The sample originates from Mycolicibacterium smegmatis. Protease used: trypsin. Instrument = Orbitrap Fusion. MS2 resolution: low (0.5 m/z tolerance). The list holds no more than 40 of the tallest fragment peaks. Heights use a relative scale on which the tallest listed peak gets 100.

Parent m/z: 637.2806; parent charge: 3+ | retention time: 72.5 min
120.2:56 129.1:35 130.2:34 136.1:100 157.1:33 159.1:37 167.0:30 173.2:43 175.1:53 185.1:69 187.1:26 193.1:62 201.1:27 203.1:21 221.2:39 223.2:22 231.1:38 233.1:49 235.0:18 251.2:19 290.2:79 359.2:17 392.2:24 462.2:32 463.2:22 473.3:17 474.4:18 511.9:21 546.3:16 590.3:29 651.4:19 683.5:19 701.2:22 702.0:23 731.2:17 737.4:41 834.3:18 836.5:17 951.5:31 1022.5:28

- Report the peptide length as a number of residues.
  Length: 16 residues.

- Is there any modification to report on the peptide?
  No, nothing to report.

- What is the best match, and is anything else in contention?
  EMFTESYADVFKGDDR, very strong

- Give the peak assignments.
  175.1: y1; 290.2: y2; 203.1: y3(2+); 462.2: y4; 590.3: y5; 737.4: y6; 836.5: y7; 951.5: y8; 1022.5: y9; 511.9: y9(2+); 701.2: y12(2+); 157.1: y1-18; 233.1: a2; 120.2: immonium F; 136.1: immonium Y

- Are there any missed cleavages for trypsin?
  1 skipped, after K12.

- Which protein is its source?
  Aconitate hydratase A (acnA, A0QX20), residues 648 to 663.

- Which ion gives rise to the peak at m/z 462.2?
  The signal at m/z 462.2 corresponds to y4, namely the last 4 residues (GDDR), charge 1+.